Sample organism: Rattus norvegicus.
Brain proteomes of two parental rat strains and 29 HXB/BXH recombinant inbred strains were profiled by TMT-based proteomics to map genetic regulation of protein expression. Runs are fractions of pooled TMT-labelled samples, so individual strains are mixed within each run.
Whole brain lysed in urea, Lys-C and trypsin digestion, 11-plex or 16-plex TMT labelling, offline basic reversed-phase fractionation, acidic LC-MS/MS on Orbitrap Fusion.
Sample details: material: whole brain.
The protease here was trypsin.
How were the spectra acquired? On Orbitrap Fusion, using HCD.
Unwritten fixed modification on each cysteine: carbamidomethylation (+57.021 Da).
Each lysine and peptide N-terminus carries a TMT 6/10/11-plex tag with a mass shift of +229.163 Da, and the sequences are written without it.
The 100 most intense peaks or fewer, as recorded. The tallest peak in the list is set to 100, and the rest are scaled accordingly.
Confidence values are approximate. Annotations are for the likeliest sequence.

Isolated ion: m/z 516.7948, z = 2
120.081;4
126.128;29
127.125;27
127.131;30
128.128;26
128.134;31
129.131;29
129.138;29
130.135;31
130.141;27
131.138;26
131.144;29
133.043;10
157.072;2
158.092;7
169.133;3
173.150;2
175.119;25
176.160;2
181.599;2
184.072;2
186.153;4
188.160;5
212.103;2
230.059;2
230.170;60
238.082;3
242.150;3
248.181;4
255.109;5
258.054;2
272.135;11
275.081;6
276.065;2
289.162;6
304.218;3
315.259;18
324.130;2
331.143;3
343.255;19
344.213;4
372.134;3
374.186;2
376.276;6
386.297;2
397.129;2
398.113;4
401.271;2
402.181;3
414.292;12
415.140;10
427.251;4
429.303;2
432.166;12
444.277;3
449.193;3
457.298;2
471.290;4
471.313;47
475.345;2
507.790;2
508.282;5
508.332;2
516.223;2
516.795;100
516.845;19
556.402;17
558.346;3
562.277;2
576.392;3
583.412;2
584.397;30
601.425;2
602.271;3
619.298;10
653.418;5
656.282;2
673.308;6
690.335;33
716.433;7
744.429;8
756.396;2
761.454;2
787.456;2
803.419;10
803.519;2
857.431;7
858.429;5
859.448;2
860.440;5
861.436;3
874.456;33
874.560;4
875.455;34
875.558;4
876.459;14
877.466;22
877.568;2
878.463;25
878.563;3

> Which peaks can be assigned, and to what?
516.795 -> precursor²⁺; 230.170 -> intact tag; 471.313 -> b_3; 690.335 -> y_6; 128.134 -> reporter; 130.135 -> reporter; 584.397 -> b_4; 127.131 -> reporter; 129.131 -> reporter; 131.144 -> reporter; 129.138 -> reporter; 126.128 -> reporter; 130.141 -> reporter; 127.125 -> reporter; 131.138 -> reporter; 128.128 -> reporter; 175.119 -> y_1; 343.255 -> b_1; 315.259 -> a_1; 556.402 -> a_4; 414.292 -> b_2; 432.166 -> y_3-NH3; 272.135 -> y_2-NH3; 619.298 -> y_5; 133.043 -> imm C(cam); 744.429 -> b_5; 158.092 -> y_1-NH3; 716.433 -> a_5; 673.308 -> y_6-NH3; 289.162 -> y_2; 508.282 -> precursor-NH3²⁺; 449.193 -> y_3; 242.150 -> AGL internal; 602.271 -> y_5-NH3; 402.181 -> AGLC internal; 331.143 -> GLC internal; 386.297 -> a_2; 562.277 -> y_4; 507.790 -> precursor-H2O²⁺

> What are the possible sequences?
IAGLCNR (confidence 99%)

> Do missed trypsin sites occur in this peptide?
No, none.

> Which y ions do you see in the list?
y1, y2, y3, y4, y5 and y6.

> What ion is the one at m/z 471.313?
m/z 471.313 is labelled b_3, which refers to the first 3 residues (IAG), charge 1+.

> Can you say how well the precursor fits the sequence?
Calculation gives m/z 516.7947, hence an error of +0.2 ppm.